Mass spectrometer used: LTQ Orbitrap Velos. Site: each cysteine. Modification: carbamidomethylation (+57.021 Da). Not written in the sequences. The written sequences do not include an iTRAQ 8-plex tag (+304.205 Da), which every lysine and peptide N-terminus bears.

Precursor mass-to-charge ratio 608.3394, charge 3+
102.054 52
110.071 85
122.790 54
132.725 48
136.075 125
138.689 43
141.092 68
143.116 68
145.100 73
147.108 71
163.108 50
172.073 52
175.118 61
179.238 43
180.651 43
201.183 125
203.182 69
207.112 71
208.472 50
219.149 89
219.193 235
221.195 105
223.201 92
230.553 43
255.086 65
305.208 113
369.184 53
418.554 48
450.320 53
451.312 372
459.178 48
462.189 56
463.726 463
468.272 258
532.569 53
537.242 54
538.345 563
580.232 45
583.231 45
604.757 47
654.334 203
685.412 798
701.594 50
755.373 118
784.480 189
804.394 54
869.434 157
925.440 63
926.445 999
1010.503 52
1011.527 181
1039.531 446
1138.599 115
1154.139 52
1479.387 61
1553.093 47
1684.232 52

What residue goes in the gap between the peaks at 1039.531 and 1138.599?
The residue matching the gap of 99.068 is valine (V), residue mass 99.068.

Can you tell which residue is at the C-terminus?
Lysine, i.e. K.

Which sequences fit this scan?
  YGETNGLVFSK, 99%

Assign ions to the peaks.
926.445 -> b6 | 685.412 -> y3 | 538.345 -> y2 | 1039.531 -> b7 | 451.312 -> y1 | 468.272 -> b1 | 654.334 -> b3 | 784.480 -> y4 | 1011.527 -> a7 | 136.075 -> Imm-Y | 1138.599 -> b8 | 305.208 -> whole tag | 172.073 -> internal NG | 102.054 -> Imm-E

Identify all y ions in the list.
y1, y2, y3 and y4.

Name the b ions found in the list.
b1, b3, b6, b7 and b8.

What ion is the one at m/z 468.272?
Ion b1 is the peak at m/z 468.272: the first residue (Y), charge 1+.